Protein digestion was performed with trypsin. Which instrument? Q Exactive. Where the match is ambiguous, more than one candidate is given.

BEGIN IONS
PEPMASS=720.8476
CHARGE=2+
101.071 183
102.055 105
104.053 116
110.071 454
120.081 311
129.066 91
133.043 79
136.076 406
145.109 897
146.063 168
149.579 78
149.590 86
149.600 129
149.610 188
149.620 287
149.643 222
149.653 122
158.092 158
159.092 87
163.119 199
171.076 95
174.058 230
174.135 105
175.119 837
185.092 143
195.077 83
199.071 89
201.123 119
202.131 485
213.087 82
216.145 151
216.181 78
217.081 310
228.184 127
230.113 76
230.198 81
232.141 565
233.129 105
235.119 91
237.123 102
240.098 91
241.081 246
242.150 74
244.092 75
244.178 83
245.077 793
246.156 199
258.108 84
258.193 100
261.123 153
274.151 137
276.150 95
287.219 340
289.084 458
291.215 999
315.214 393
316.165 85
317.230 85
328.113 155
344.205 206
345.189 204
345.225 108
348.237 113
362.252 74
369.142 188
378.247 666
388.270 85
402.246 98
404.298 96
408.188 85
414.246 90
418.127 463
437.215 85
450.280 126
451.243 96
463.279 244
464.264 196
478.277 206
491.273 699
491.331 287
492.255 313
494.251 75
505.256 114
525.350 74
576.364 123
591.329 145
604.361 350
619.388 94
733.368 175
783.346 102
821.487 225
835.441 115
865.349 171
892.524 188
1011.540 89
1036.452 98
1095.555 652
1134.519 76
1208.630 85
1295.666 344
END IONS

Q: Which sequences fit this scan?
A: (ac)-MDEMATTQISK(itraq4) - very strong

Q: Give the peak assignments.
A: 101.07 [imm(Q)], 102.06 [imm(E)], 104.05 [imm(M)], 145.11 [tag ion], 146.06 [a1], 174.06 [b1], 289.08 [b2], 291.22 [y1], 378.25 [y2], 402.25 [y6-H2O^2+], 418.13 [b3], 491.33 [y3], 619.39 [y4], 821.49 [y6], 892.52 [y7]

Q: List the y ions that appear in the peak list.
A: y1, y2, y3, y4, y6 and y7.

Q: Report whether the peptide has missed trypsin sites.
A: None.

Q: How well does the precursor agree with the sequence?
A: By calculation the m/z is 720.8452, which means an error of +3.4 ppm.